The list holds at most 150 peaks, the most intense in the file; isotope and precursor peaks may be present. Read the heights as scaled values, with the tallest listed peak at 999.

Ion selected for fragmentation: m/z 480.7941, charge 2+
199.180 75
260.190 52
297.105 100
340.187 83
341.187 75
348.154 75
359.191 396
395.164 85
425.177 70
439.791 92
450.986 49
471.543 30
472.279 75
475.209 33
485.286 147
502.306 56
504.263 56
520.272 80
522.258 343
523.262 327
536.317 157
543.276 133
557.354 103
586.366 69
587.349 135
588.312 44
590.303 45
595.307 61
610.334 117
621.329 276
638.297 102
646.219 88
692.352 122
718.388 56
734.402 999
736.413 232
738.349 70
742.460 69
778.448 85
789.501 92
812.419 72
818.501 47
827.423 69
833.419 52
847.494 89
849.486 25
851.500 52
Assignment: LILVYPDK - 0.99
Modified residues: none
Elemental formula: C47H77N9O12
Intensity explained: 39%
Observed mass: 959.574 Da
Assigned peaks: a2 = 199.180, y3 = 359.191, prec-NH3^2 = 472.279, y4 = 522.258, y5 = 621.329, y6 = 734.402, y7 = 847.494

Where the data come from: The analysed material came from Flavobacterium johnsoniae. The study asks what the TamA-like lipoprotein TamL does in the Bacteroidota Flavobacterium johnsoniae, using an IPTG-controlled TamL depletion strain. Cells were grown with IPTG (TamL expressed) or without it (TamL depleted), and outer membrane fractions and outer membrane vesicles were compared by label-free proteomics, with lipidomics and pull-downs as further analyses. Experimental condition: medium: CYE medium. Digestion protease: trypsin. Measurements were performed with timsTOF Pro as the instrument.